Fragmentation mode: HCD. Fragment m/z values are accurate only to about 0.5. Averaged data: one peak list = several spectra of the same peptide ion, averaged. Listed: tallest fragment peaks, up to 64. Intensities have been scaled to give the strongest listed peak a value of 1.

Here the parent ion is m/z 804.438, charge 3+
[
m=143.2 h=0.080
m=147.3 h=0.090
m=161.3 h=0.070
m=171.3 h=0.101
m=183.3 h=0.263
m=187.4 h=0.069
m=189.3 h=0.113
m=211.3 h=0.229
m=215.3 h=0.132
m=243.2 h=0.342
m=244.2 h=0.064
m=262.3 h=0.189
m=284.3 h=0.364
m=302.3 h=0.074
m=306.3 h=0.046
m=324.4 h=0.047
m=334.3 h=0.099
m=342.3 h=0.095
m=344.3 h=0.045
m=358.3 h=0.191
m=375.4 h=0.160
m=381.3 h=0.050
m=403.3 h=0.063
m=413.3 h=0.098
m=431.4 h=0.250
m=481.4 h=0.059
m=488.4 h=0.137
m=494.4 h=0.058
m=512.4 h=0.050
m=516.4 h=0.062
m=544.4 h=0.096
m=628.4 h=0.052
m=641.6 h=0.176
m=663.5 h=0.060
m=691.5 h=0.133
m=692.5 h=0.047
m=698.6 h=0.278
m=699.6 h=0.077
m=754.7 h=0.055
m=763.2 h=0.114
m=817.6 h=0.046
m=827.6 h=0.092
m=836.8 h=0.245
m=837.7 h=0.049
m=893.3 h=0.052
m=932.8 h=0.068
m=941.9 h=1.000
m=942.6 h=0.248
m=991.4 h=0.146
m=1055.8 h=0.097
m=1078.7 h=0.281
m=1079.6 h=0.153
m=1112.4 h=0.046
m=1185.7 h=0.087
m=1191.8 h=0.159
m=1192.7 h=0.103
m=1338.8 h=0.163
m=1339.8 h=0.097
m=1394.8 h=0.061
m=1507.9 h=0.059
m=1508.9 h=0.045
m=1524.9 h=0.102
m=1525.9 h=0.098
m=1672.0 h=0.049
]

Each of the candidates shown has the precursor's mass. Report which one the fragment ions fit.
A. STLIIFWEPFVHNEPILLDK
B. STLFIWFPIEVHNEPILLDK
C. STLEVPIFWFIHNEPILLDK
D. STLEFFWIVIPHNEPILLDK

Answer: C, STLEVPIFWFIHNEPILLDK. b and y ions matched: 14 for A, 13 for B, 22 for C and 15 for D.

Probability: 99%
Interpreted peaks:
  147.3 y1
  262.3 y2
  375.4 y3
  488.4 y4
  698.6 y6
  827.6 y7
  1078.7 y9
  1191.8 y10
  1338.8 y11
  1524.9 y12
  763.2 y12(2+)
  1672.0 y13
  836.8 y13(2+)
  893.3 y14(2+)
  941.9 y15(2+)
  628.4 y15(3+)
  991.4 y16(2+)
  1055.8 y17(2+)
  1112.4 y18(2+)
  189.3 b2
  302.3 b3
  431.4 b4
  358.3 y3-NH3
  1507.9 y12-NH3
  932.8 y15-H2O(2+)
  171.3 b2-H2O
  284.3 b3-H2O
  413.3 b4-H2O
  512.4 b5-H2O
  161.3 a2
  403.3 a4
  699.6 y6 iso1
  1079.6 y9 iso1
  1192.7 y10 iso1
  1339.8 y11 iso1
  1508.9 y12-NH3 iso1
  1525.9 y12 iso1